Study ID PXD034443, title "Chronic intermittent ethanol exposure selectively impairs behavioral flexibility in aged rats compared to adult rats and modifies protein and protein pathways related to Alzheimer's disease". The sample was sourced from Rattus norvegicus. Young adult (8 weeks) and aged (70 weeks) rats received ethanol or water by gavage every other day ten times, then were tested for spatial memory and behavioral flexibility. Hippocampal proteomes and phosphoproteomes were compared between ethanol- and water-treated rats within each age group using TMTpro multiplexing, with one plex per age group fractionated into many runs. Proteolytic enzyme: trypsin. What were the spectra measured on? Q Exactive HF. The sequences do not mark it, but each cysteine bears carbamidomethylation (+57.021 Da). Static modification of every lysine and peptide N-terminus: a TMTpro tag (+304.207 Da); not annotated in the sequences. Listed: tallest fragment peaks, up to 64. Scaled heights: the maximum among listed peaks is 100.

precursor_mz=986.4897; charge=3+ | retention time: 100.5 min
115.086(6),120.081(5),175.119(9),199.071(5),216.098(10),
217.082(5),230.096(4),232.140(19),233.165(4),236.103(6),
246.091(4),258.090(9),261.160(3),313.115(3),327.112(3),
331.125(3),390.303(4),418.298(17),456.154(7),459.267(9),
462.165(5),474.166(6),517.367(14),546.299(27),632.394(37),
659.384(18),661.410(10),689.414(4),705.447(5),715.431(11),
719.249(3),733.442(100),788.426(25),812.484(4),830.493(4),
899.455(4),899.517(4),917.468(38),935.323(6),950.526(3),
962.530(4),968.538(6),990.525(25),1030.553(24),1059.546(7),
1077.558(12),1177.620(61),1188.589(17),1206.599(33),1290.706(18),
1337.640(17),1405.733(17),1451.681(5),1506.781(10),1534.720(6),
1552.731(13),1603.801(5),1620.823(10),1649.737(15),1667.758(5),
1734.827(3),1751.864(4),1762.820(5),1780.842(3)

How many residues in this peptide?
The peptide is 23 residues long.

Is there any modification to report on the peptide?
No, nothing to report.

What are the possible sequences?
IVDTPCSEMNTDIFLEEISQVGR
Chance of being right: 99%

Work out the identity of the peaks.
733.442: b4, 1177.620: y10, 917.468: y8, 632.394: b3, 1206.599: b8, 546.299: y5, 788.426: y7, 990.525: b6, 1030.553: y9, 232.140: y2, 1290.706: y11, 659.384: y6, 1188.589: b8-H2O, 1405.733: y12, 1337.640: b9, 418.298: b1, 1649.737: b12-H2O, 517.367: b2, 1552.731: b11, 1077.558: b7, 715.431: b4-H2O, 1506.781: y13, 1620.823: y14, 216.098: int(NT), 175.119: y1, 258.090: int(PC), 459.267: y4, 1059.546: b7-H2O, 474.166: int(DTPC), 1534.720: b11-H2O, 1603.801: y14-NH3, 1451.681: b10, 120.081: F immonium, 1667.758: b12, 1762.820: b13-H2O, 462.165: int(SEMN), 705.447: a4, 199.071: int(DT-H2O), 217.082: int(DT), 230.096: int(PC-CO), 812.484: b5-H2O, 390.303: a1, 899.455: y8-H2O, 962.530: a6, 233.165: int(IF-CO), 1751.864: y15, 246.091: int(MN), 830.493: b5, 261.160: int(IF), 719.249: int(PCSEMN), 1780.842: b13, 331.125: int(NTD), 1734.827: y15-NH3, 313.115: int(NTD-H2O)